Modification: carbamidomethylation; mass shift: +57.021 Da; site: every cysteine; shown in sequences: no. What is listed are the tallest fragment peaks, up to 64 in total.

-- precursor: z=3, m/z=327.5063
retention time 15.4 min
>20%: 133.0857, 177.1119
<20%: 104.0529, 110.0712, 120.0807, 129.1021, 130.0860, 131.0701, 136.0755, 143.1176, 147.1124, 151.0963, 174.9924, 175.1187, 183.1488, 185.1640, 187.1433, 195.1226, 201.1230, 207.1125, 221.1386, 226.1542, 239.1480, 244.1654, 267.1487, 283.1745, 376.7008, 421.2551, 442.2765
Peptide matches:
1. DIHEELPK, 0.90
Modified residues: none | Molecular formula: C43H69N11O15 | Theoretical neutral mass: 979.4975 Da | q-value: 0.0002 | Source protein: Guanine nucleotide-binding protein-like 3 (GNL3, Q9BVP2) | Residues: 468-475 | Protein's organism: Homo sapiens | Order not fixed by the main ion series: D1-I2, H3-L6
Fragment annotation:
m/z 244.1654: y2
m/z 147.1124: y1
m/z 129.1021: y1-H2O
m/z 110.0712: imm. H
m/z 130.0860: y1-NH3
m/z 226.1542: y2-H2O
m/z 201.1230: a2
m/z 376.7008: y6^2

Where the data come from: The sample was taken from Homo sapiens. Recorded for this sample: strain: HEK293T; material: cell lysate; extract: anti-FLAG immunoprecipitate, 3×FLAG peptide eluate; time: 48 h after transfection. Digest: trypsin. MS/MS on Q Exactive HF, fragmentation by HCD.